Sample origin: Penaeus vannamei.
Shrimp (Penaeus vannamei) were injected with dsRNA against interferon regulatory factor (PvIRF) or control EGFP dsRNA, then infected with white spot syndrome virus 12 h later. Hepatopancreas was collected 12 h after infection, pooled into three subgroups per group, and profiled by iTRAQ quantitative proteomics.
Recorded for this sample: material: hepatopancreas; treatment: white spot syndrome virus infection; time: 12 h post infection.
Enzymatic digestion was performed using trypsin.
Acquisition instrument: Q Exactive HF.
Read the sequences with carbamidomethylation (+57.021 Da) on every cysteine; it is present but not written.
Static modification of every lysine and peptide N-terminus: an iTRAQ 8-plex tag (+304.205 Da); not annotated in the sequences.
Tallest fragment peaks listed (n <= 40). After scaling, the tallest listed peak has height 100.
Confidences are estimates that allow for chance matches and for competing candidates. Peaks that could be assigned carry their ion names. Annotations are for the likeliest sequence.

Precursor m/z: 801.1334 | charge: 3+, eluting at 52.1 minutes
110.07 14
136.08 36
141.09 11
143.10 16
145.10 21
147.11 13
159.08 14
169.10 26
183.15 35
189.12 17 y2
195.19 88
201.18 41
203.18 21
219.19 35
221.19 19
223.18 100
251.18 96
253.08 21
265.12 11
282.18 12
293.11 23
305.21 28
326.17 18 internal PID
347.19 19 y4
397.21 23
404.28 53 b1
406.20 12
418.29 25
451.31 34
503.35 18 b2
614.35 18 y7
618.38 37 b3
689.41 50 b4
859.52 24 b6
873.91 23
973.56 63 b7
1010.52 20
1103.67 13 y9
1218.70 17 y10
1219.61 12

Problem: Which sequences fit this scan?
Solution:
1. VVDALGNPIDGKGPITGGL | firm, 99%